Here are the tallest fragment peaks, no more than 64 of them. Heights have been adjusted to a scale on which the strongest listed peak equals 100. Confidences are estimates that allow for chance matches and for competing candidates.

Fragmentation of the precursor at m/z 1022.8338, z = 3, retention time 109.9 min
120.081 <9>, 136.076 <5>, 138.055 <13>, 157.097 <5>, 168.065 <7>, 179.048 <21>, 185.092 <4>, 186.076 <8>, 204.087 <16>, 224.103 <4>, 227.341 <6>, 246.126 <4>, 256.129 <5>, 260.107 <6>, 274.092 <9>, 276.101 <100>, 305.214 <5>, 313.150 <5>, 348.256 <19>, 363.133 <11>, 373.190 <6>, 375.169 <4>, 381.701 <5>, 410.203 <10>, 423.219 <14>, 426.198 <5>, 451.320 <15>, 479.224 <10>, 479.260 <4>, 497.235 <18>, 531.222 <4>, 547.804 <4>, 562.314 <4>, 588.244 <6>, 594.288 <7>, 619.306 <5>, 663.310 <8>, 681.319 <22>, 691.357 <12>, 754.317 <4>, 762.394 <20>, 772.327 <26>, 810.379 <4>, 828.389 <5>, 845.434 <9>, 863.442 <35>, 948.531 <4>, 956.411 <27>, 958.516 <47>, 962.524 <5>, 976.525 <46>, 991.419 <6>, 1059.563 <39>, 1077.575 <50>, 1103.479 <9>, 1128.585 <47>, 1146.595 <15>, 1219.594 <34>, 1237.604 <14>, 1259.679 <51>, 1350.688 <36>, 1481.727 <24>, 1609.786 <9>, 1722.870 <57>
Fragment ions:
179.048: y(1)
276.101: y(2)
363.133: y(3)
531.222: y(5)
588.244: y(6)
772.327: y(8)
956.411: y(10)
1103.479: y(11)
562.314: b(3)
691.357: b(4)
762.394: b(5)
863.442: b(6)
976.525: b(7)
1077.575: b(8)
1237.604: b(9)
1350.688: b(10)
1481.727: b(11)
1609.786: b(12)
1722.870: b(13)
754.317: y(8)-18
845.434: b(6)-18
958.516: b(7)-18
1059.563: b(8)-18
1219.594: b(9)-18
948.531: a(7)
157.097: internal PS-28
185.092: internal PS
256.129: internal PAS
260.107: internal MQ
313.150: internal SGPA
373.190: internal IMQ
375.169: internal LTC(cam)
410.203: internal PSGPA
426.198: internal PSPSG
497.235: internal PSGPAS
120.081: imm(F)
305.214: intact tag
Candidates:
#1 (tmtpro)-DAAEATLTC(cam)IMQLLGAFPSPSGPASPC(cam)	confident, 99%
Elemental formula: C126[13C]7H213N31[15N]2O43S3 | Precursor error: -1.2 ppm | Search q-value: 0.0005 | Precursor neutral mass: 3065.480 Da | Residues the ladder does not order: D1-A3, L14-A16, P18-S19, P20-S21, P23-A24

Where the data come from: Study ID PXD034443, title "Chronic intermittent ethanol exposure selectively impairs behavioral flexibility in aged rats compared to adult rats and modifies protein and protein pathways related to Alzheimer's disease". The biological material was derived from Rattus norvegicus. Sample conditions: material: hippocampus; time: young adult (8 weeks old at start); tmt mix: ethanol gavage and water gavage rats; fraction: 24. Proteins were subjected to digestion with trypsin. These spectra were measured on Q Exactive HF.